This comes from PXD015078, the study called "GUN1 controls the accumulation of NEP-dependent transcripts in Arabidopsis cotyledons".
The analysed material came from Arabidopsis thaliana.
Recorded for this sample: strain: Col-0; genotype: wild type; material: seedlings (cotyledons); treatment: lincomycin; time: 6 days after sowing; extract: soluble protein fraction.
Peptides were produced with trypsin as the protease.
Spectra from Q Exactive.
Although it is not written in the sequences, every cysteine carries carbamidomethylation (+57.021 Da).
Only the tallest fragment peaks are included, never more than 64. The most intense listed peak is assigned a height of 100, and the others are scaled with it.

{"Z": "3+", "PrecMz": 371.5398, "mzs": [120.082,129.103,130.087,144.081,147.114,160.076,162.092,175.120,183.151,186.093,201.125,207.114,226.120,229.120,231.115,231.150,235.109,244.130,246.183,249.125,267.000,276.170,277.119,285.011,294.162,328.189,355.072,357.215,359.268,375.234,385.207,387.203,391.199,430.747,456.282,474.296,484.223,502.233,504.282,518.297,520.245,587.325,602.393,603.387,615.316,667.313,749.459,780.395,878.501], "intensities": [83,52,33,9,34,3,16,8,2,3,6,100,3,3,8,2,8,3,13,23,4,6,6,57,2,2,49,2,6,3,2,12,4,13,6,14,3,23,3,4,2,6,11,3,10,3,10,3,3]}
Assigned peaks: 120.082 immonium F | 129.103 y1-H2O | 130.087 y1-NH3 | 147.114 y1 | 201.125 internal DI-CO | 207.114 a2 | 229.120 internal DI | 235.109 b2 | 244.130 internal KD | 246.183 y2 | 249.125 internal FE-CO | 276.170 internal FK | 277.119 internal FE | 328.189 internal DIV | 357.215 internal KDI | 359.268 y3 | 375.234 y6^2+ | 391.199 internal FKD | 430.747 y7-H2O^2+ | 456.282 y4-H2O | 474.296 y4 | 504.282 y8-H2O^2+ | 520.245 internal EFKD | 602.393 y5 | 749.459 y6 | 878.501 y7
Peptide candidates: {"SFEFKDIVK": "99%"}
Modifications: none | Formula: C53H81N11O15 | Theoretical neutral mass: 1111.5914 Da | Precursor error: +5.6 ppm | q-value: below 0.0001 | Observed mass: 1111.598 Da | Residues whose order the peaks leave open: S1-F2